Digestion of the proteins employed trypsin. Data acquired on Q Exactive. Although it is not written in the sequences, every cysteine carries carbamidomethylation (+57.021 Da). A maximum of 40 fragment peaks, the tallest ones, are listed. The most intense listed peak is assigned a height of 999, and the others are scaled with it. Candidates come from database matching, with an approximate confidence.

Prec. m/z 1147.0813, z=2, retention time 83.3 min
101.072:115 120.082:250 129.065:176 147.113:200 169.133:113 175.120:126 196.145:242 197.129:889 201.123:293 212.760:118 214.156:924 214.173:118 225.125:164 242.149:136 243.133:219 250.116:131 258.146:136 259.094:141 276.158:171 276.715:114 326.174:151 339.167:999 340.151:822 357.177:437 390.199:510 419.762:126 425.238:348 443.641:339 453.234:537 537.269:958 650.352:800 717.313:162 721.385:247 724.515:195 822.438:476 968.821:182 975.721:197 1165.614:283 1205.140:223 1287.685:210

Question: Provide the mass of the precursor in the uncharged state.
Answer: The value is 2292.148 Da, the product of (m/z − 1.00728) and 2.

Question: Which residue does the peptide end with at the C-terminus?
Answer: That is lysine (K).

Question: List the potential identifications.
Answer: QIDLEEASELETITALFNEK (prob. 99%)

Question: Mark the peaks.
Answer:
m/z 339.167: b3-H2O
m/z 537.269: y4
m/z 214.156: a2
m/z 340.151: b3-NH3
m/z 650.352: y5
m/z 453.234: b4-NH3
m/z 390.199: y3
m/z 822.438: y7
m/z 357.177: b3
m/z 1165.614: y10
m/z 120.082: imm. F
m/z 721.385: y6
m/z 243.133: int LE
m/z 147.113: y1
m/z 276.158: y2
m/z 225.125: b2-NH3
m/z 259.094: int EE
m/z 258.146: y2-H2O
m/z 242.149: b2
m/z 101.072: a1

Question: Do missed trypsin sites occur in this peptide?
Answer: Missed cleavages: none.

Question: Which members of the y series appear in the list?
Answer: y1, y2, y3, y4, y5, y6, y7 and y10.

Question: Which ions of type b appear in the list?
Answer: b2 and b3.